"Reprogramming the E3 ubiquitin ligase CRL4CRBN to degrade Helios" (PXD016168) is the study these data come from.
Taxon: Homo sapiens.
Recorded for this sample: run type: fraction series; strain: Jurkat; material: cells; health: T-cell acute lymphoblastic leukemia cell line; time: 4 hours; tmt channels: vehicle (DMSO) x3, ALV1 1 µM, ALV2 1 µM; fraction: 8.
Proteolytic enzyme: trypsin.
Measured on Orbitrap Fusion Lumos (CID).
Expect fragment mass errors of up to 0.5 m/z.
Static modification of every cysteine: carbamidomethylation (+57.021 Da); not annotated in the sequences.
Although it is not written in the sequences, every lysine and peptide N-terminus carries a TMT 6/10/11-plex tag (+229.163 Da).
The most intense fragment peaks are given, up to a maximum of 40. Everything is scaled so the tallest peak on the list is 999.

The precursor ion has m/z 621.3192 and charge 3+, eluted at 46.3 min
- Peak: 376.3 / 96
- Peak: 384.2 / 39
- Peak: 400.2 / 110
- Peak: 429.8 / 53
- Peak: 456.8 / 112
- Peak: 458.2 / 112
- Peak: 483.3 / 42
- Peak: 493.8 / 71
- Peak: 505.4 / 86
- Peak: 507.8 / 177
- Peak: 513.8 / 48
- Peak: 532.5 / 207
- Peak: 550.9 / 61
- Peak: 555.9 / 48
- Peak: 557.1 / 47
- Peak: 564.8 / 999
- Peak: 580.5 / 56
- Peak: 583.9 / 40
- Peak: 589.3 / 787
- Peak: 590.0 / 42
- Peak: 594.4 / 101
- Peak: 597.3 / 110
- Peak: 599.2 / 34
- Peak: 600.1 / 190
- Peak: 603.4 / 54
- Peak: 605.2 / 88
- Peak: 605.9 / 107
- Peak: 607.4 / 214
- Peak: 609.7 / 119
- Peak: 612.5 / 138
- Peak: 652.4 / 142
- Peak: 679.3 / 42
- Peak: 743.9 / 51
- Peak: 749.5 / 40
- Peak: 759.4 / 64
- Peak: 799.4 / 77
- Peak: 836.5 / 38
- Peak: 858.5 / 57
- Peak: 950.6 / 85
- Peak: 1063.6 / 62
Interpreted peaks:
376.3,y1
505.4,y2
652.4,y3
799.4,y4
400.2,y4^2
456.8,y5^2
513.8,y6^2
749.5,b4
836.5,b5
950.6,b6
1063.6,b7
532.5,b7^2
605.9,b8^2
679.3,b9^2
743.9,b10^2
612.5,y8-H2O^2
603.4,b3-H2O
597.3,b8-H2O^2 or b8-NH3^2
Best candidate: YVEQSNLM(+15.99)M(+15.99)EK (firm, 99%)
Formula: C74[13C]8H134N16[15N]2O26S2
Mass error: -0.5 ppm
Intensity explained: 32%
Bonds covered: 7 of 10
Protein: FK506-binding protein 15 (FKBP15, Q5T1M5)
Location: 605-615
Taxon: Homo sapiens
Measured neutral mass: 1860.936 Da
Order not shown by the fragments: Y1-Q4